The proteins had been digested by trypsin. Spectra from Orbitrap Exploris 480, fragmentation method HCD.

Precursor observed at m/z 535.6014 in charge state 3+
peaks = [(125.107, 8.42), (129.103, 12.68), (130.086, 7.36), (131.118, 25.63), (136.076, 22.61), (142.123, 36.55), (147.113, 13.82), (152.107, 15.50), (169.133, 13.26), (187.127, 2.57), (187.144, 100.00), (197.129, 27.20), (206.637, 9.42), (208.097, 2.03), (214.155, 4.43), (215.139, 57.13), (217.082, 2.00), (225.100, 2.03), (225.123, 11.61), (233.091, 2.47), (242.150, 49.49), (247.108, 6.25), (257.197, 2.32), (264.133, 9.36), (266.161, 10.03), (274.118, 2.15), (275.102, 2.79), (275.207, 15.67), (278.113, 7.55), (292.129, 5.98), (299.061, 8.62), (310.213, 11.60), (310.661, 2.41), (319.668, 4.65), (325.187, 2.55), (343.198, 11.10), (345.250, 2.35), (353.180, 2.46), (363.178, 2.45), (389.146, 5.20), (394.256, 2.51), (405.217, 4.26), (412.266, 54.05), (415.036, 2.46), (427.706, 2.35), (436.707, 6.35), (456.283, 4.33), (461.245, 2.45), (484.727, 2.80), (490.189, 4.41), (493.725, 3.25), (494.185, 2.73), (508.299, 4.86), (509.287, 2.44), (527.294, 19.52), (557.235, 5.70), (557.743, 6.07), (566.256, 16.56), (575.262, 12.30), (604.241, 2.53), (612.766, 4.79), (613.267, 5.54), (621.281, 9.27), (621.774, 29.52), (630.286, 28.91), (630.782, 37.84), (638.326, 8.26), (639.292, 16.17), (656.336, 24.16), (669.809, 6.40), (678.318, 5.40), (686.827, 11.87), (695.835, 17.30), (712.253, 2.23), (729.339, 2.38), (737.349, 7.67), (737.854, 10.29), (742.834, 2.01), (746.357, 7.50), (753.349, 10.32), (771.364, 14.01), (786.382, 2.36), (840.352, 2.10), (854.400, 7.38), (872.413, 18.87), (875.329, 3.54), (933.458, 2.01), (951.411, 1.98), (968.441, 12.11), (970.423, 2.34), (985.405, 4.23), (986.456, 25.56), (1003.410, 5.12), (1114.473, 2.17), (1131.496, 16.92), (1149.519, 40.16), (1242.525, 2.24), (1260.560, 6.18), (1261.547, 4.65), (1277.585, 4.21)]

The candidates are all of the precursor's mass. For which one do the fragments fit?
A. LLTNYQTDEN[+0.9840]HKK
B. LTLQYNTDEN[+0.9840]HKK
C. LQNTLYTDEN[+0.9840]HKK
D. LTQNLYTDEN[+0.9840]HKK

Best fit: B
Matches among the b and y ions: 12 for A, 18 for B, 11 for C and 13 for D.

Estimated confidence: high
Assignments: 129.10 = y(1)-H2O | 130.09 = y(1)-NH3 | 136.08 = imm. Y | 147.11 = y(1) | 187.14 = a(2) | 197.13 = b(2)-H2O | 206.64 = y(3)^2 | 214.16 = int(LQ-CO) | 215.14 = b(2) | 217.08 = int(TD) | 242.15 = int(LQ) | 257.20 = y(2)-H2O | 264.13 = int(QY-CO) | 266.16 = int(HK) | 275.21 = y(2) | 278.11 = int(YN) | 292.13 = int(QY) | 310.21 = b(3)-H2O | 319.67 = y(5)-H2O^2 | 325.19 = int(TLQ-H2O) | 343.20 = int(TLQ) | 394.26 = y(3)-H2O | 412.27 = y(3) | 427.71 = y(7)-H2O^2 | 436.71 = y(7)^2 | 456.28 = b(4) | 484.73 = y(8)-H2O^2 | 494.19 = int(YNTD) | 527.29 = y(4) | 566.26 = y(9)-H2O^2 | 575.26 = y(9)^2 | 630.29 = y(10)-H2O^2 | 630.78 = y(10)-NH3^2 | 638.33 = y(5)-H2O | 639.29 = y(10)^2 | 656.34 = y(5) | 686.83 = y(11)-H2O^2 | 695.84 = y(11)^2 | 737.35 = y(12)-H2O^2 | 737.85 = y(12)-H2O^2 M+1 | 746.36 = y(12)^2 | 753.35 = y(6)-H2O | 771.36 = y(6) | 854.40 = y(7)-H2O | 872.41 = y(7) | 968.44 = y(8)-H2O | 986.46 = y(8) | 1131.50 = y(9)-H2O | 1149.52 = y(9) | 1260.56 = y(10)-NH3 | 1277.59 = y(10)